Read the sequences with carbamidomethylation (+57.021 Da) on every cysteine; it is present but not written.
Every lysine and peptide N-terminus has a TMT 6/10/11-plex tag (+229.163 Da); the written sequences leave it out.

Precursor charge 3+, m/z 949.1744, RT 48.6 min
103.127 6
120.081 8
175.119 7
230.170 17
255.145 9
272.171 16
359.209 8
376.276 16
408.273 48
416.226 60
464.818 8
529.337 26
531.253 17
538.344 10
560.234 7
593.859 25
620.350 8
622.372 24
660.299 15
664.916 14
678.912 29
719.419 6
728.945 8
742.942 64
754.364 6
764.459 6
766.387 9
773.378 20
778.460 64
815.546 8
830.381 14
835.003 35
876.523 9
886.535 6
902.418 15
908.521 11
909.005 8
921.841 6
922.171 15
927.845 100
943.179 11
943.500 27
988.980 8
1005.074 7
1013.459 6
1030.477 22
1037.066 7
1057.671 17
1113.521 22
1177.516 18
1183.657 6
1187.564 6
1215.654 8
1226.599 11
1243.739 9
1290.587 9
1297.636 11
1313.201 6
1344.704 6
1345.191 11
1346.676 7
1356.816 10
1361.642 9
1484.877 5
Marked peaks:
  175.12 y1
  272.17 y2
  359.21 y3
  416.23 y4
  531.25 y5
  660.30 y6
  773.38 y7
  902.42 y8
  1030.48 y9
  1177.52 y10
  1290.59 y11
  1361.64 y12
  815.55 b3
  408.27 b3^2+
  464.82 b4^2+
  1057.67 b5
  529.34 b5^2+
  593.86 b6^2+
  1243.74 b7
  622.37 b7^2+
  1356.82 b8
  678.91 b8^2+
  1484.88 b9
  742.94 b9^2+
  778.46 b10^2+
  835.00 b11^2+
  908.52 b12^2+
  1037.07 b14^2+
  1215.65 b17^2+
  255.15 y2-NH3
  1013.46 y9-NH3
  1113.52 y10-CH4SO
  1226.60 y11-CH4SO
  1297.64 y12-CH4SO
  927.85 precursor-CH4SO^3+
  943.18 precursor-H2O^3+
  943.50 precursor-NH3^3+
  230.17 intact tag
Possible identities:
#1 LKDLEEGIQALM(+15.99)QELEDGSPR (confidence 0.99)
Modified residues: oxidation on M12
Formula: C116[13C]8H207N29[15N]2O42S
Monoisotopic mass: 2844.4945 Da
Explained intensity: 79%
Bond coverage: 18 of 20
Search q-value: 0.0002
Order not fixed by the main ion series: L1-D3

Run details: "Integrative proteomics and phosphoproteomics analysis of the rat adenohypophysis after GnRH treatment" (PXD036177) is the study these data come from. Origin (species): Rattus norvegicus. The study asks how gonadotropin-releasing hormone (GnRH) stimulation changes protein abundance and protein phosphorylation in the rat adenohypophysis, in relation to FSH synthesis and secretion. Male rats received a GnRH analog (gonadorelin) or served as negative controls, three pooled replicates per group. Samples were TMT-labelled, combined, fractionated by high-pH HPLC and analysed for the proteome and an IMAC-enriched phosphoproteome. Sample details: material: adenohypophysis; multiplexed conditions: negative control and GnRH (gonadorelin) treated. Protease: trypsin. Run on Q Exactive HF, fragmented with HCD.